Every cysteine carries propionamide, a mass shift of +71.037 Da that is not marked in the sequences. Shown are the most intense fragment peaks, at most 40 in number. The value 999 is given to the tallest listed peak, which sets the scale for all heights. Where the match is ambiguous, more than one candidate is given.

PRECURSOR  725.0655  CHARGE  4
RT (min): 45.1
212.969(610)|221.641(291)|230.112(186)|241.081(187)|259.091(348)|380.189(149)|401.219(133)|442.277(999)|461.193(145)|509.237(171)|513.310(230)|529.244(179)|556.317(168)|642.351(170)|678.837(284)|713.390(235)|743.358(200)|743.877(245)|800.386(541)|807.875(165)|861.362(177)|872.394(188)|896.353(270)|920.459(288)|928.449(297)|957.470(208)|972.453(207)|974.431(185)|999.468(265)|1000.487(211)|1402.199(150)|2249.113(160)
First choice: GPPQEEEEEEEEEEAAKEDAEAPGLR [highly likely, 90%]
Mods: none
Molecular formula: C118H181N31O54
Calculated monoisotopic mass: 2896.2370 Da
Error: -1.4 ppm
Bond coverage: 12 of 25
Assignments:
442.28: y4
221.64: y4^2+
513.31: y5
642.35: y6
713.39: y7
957.47: y9
678.84: y13^2+
743.36: y14^2+
807.88: y15^2+
872.39: y16^2+
380.19: b4
509.24: b5
896.35: b8
241.08: EE-H2O internal
259.09: EE internal

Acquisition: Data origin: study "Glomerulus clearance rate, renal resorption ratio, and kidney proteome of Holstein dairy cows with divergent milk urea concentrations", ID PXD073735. The sample comes from Bos taurus. Recorded for this sample: strain: German Holstein; material: kidney cortex and medulla; medium: total mixed ration, 15% crude protein. The digesting enzyme was trypsin. Mass spectrometer: Q Exactive HF.